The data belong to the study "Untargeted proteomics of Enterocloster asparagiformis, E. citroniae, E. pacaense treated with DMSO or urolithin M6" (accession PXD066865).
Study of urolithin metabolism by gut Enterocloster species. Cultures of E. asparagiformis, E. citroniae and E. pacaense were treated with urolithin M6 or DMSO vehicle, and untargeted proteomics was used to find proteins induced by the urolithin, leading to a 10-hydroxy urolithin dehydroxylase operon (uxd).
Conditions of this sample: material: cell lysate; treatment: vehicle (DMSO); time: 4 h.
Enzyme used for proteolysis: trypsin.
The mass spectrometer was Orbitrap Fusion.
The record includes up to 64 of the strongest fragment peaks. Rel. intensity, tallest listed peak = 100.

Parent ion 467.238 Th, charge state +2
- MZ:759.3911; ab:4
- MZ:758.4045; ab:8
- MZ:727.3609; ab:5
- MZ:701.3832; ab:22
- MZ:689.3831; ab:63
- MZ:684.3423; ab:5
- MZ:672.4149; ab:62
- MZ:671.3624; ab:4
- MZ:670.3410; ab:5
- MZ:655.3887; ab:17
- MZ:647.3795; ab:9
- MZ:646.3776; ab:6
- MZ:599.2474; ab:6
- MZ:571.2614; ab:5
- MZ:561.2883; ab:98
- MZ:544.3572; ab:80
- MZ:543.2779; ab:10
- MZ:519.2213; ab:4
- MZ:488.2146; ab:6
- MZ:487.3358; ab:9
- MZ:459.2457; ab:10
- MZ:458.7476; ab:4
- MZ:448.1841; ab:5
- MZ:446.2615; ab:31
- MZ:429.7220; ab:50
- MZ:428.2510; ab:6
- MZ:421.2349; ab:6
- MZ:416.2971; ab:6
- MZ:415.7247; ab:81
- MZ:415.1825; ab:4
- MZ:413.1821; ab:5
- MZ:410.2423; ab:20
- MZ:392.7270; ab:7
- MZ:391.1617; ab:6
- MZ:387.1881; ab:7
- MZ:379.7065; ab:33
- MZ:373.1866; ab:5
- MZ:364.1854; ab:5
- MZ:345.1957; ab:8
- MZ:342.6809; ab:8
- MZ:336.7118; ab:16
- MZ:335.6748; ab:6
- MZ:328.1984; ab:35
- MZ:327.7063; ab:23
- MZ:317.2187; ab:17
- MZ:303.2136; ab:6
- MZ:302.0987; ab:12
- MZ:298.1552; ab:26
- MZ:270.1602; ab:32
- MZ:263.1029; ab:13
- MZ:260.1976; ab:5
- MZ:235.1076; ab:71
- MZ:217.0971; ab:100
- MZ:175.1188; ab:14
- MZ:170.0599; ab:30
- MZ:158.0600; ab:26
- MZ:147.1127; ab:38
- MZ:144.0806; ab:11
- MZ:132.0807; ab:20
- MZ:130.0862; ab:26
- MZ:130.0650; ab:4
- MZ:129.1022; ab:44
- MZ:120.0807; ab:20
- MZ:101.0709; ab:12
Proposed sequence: WK[Carboxymethyl]DEGIK
Posterior probability: 0.30
Precursor neutral mass: 932.461 Da
Assignments:
129.1022  y1-H2O
130.0862  y1-NH3
147.1127  y1
260.1976  y2
317.2187  y3
345.1957  a2
373.1866  b2
428.2510  y4-H2O
446.2615  y4
488.2146  b3
543.2779  y5-H2O
561.2883  y5
599.2474  b4-H2O